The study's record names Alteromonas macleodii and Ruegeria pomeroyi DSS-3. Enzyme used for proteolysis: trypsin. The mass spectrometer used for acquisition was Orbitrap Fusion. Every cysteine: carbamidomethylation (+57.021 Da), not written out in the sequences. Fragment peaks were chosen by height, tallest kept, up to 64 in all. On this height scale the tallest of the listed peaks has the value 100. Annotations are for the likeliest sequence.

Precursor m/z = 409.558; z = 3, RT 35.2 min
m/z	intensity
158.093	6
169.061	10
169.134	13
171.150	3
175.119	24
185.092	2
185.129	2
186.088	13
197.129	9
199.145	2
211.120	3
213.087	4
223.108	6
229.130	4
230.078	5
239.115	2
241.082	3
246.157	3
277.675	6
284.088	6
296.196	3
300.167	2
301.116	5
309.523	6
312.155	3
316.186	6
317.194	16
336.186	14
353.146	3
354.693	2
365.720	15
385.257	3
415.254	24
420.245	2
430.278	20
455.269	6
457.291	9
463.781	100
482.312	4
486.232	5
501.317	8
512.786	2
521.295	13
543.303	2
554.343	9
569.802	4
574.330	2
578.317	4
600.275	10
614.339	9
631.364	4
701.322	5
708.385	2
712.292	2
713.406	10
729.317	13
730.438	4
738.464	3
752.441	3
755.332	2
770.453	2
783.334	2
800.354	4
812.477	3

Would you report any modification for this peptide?
Nope.

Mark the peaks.
175.119 = y(1) +R, 631.364 = y(5), 316.186 = y(5)²⁺, 730.438 = y(6) +V, 365.720 = y(6)²⁺, 415.254 = y(7)²⁺ +V, 463.781 = y(8)²⁺ +P, 309.523 = y(8)³⁺, 521.295 = y(9)²⁺ +D, 578.317 = y(10)²⁺ +N, 186.088 = b(2) +AN, 301.116 = b(3) +D, 543.303 = y(4)-NH3, 614.339 = y(5)-NH3, 713.406 = y(6)-NH3, 812.477 = y(7)-NH3, 455.269 = y(8)-NH3²⁺, 512.786 = y(9)-NH3²⁺, 569.802 = y(10)-NH3²⁺, 169.061 = b(2)-NH3, 284.088 = b(3)-NH3, 158.093 = a(2), 169.134 = int(PV-CO), 171.150 = int(VV-CO), 185.092 = int(DP-CO), 197.129 = int(PV), 199.145 = int(VV), 213.087 = int(DP), 230.078 = int(ND), 296.196 = int(PVV), 312.155 = int(DPV)

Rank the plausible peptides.
1. ANDPVVAQTRR (0.99)
Apparently also in the isolation window: AREENEALAAR, 3+, precursor 410.55. Ions: 246.157 = y(2), 317.194 = y(3), 430.278 = y(4), 486.232 = b(4), 501.317 = y(5), 600.275 = b(5), 729.317 = b(6), 800.354 = b(7)